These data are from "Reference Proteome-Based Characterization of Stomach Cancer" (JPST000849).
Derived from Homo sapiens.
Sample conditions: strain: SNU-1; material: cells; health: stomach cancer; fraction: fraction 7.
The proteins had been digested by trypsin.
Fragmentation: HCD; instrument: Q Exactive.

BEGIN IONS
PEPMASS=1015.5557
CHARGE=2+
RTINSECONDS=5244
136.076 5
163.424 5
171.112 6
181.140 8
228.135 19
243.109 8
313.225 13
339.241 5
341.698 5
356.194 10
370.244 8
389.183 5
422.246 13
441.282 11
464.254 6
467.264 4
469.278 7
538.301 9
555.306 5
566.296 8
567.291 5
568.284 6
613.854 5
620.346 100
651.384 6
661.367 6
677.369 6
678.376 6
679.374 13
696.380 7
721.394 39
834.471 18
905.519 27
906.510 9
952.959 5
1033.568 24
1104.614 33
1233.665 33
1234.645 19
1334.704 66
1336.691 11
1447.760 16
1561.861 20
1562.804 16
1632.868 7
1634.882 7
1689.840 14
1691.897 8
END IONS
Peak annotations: 620.346 = y6 | 1334.704 = y13 | 721.394 = y7 | 1104.614 = y11 | 1233.665 = y12 | 905.519 = y9 | 1033.568 = y10 | 228.135 = b3 | 834.471 = y8 | 679.374 = b8-NH3 | 422.246 = y4 | 441.282 = a6 | 356.194 = int(LGAN) | 181.140 = y1 | 566.296 = b7-NH3 | 243.109 = int(GAN) | 469.278 = b6 | 1632.868 = y16 | 171.112 = b2
Peptide call: GLGLGANLTEAQALTPTGPSR(+6), very high, 99%
Mods: a heavy SILAC label on R21
Calculated monoisotopic mass: 2029.0899 Da
Explained intensity: 65%
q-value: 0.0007
Taxon: Homo sapiens